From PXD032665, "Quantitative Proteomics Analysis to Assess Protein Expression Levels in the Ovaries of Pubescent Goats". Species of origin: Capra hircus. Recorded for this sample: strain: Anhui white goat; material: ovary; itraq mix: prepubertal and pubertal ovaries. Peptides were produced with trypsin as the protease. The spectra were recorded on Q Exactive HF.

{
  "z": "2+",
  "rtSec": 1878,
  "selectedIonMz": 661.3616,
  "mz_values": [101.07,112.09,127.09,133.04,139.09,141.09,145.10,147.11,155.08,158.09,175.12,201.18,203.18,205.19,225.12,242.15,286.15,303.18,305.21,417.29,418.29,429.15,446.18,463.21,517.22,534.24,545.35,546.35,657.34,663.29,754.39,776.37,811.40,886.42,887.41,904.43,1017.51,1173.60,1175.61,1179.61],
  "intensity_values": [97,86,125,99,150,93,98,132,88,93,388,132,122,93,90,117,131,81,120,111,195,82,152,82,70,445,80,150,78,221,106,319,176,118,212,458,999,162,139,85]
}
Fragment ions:
175.12	y1
303.18	y2
463.21	y3
534.24	y4
663.29	y5
776.37	y6
904.43	y7
418.29	b1
546.35	b2
158.09	y1-17
286.15	y2-17
446.18	y3-17
517.22	y4-17
886.42	y7-18
887.41	y7-17
242.15	internal QL
101.07	imm(Q)
112.09	imm(R-17)
133.04	imm(C(cam))
Top hit: [+304.2054]-IQLEAC[+57.0215]QR
Match confidence: 99%
Modified residues: an iTRAQ 8-plex tag on the N-terminus and carbamidomethylation on C6; Molecular formula: C48[13C]7H96N17[15N]O17S; Error: -3.0 ppm; Intensity explained: 52%